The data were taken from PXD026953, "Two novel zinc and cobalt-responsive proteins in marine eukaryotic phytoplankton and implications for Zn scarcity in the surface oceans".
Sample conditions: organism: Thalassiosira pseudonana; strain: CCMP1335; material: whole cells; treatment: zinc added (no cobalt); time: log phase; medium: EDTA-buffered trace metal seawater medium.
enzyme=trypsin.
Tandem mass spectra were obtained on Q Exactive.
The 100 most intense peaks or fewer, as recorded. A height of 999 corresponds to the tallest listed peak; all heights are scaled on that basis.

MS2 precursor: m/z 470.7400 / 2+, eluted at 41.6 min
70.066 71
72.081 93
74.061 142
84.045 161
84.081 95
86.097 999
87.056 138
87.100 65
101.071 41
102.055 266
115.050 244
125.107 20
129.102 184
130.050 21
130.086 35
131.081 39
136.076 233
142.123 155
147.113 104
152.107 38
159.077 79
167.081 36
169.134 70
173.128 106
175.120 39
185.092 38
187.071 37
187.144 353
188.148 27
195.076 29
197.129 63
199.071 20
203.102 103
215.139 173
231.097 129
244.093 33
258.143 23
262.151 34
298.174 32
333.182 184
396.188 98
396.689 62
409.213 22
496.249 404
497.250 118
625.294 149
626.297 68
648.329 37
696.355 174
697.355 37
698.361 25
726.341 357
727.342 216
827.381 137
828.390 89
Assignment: LTTEYASR
Assignment confidence: 99%
Competing matches: n/a
Theoretical neutral mass: 939.4662 Da
Explained intensity: 70%
Bonds covered: 7 of 7
Source protein: Uncharacterized protein (THAPSDRAFT_24591, B8CB02)
Protein positions: 107-114
Precursor neutral mass: 939.465 Da
Order not fixed by the main ion series: none
Annotation: {"86.097": "imm. L/I", "496.249": "y4", "726.341": "y6", "187.144": "a2", "102.055": "imm. E", "136.076": "imm. Y", "727.342": "y6 13C", "333.182": "y3", "215.139": "b2", "84.045": "imm. E-H2O", "625.294": "y5", "74.061": "imm. T", "827.381": "y7", "231.097": "TE internal", "497.250": "y4 13C", "203.102": "TT internal", "828.390": "y7 13C", "159.077": "AS internal", "626.297": "y5 13C", "87.100": "imm. L/I 13C", "197.129": "b2-H2O", "175.120": "y1", "131.081": "AS-CO internal", "185.092": "TT-H2O internal", "262.151": "y2", "298.174": "b3-H2O", "188.148": "a2 13C"}